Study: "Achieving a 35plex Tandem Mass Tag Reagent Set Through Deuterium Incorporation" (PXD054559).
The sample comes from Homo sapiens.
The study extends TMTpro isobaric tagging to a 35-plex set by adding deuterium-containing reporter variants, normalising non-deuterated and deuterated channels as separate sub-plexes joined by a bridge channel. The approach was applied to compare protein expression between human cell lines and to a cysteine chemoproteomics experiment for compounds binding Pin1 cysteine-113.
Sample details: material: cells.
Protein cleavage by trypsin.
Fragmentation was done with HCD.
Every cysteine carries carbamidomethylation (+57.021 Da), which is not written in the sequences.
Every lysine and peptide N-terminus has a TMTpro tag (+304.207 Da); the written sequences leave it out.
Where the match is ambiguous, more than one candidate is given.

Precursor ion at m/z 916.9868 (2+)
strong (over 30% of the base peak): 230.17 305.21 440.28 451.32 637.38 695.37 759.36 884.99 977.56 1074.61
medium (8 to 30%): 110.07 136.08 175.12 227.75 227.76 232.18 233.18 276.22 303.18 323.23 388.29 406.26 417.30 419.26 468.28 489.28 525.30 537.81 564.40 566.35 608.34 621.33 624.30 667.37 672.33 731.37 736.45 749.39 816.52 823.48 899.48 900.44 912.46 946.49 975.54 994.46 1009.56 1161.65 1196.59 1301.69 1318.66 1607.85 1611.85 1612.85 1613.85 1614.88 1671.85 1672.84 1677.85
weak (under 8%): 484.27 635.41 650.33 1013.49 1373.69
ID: YGM(ox)SPPGSVADK
Confidence: very strong
Formula: C68[13C]14H131N15[15N]4O25S | Calculated mass: 1831.9635 Da | Share of listed intensity explained: 54% | Backbone bonds with an ion: 10 of 11 | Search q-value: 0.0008 | Neutral mass: 1831.959 Da | Order not fixed by the main ion series: P6-G7
Fragment assignments: {"immonium Y": 136.08, "tag ion": 305.21, "a1": 440.28, "y1": 451.32, "b1": 468.28, "y7++": 489.28, "b2": 525.30, "y8++": 537.81, "y2": 566.35, "b3-CH4SO": 608.34, "y3": 637.38, "b3": 672.33, "b4-CH4SO": 695.37, "y4": 736.45, "b4": 759.36, "y5": 823.48, "precursor-CH4SO++": 884.99, "b7-CH4SO": 946.49, "y7": 977.56, "y8": 1074.61, "y9": 1161.65, "b9": 1196.59, "b11-CH4SO": 1318.66}